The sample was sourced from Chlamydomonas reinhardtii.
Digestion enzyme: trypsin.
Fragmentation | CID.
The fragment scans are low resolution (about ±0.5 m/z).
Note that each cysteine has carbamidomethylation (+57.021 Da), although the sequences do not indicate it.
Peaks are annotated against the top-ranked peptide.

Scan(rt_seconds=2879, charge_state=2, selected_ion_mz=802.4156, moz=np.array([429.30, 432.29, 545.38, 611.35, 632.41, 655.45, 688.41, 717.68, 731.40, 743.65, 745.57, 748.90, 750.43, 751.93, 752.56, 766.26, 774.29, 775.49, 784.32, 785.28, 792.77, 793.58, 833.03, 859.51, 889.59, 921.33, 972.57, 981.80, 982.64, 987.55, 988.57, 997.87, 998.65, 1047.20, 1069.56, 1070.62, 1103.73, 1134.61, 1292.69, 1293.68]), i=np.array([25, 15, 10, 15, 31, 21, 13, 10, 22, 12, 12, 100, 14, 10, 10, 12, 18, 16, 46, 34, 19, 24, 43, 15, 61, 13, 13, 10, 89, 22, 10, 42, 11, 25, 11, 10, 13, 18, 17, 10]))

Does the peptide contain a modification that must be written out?
None.

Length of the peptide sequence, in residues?
The peptide has 14 residues.

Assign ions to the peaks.
432.29 = y3 +CPR; 545.38 = y4 +L; 632.41 = y5 +S; 731.40 = y6 +V; 859.51 = y7 +Q; 987.55 = y8 +Q; 1134.61 = y9 +F; 1292.69 = y11 +GT; 751.93 = y13 2+ +PL; 745.57 = b7; 972.57 = b9 +QV; 793.58 = prec-H2O 2+; 988.57 = y8 iso1; 1293.68 = y11 iso1

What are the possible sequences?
{"TPLGTFQQVSLCPR": 0.99}